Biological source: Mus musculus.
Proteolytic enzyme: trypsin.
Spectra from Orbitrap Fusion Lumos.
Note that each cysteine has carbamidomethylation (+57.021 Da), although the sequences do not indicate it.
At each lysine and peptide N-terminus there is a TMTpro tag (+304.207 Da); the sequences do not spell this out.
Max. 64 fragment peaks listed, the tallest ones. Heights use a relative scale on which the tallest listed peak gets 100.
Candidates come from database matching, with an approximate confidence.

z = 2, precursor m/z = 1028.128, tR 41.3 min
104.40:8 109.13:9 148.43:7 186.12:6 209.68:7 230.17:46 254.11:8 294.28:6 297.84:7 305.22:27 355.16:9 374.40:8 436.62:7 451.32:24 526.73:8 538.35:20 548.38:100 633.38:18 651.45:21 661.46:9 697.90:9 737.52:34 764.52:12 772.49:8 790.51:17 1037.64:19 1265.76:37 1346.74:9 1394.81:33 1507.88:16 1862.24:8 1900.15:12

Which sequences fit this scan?
KWNLDELPK, probability 99%

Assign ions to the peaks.
451.32 [y1], 548.38 [y2], 661.46 [y3], 790.51 [y4], 737.52 [b1], 1037.64 [b3], 1265.76 [b5], 633.38 [b5^2], 1394.81 [b6], 697.90 [b6^2], 1507.88 [b7], 772.49 [y4-H2O], 305.22 [tag ion]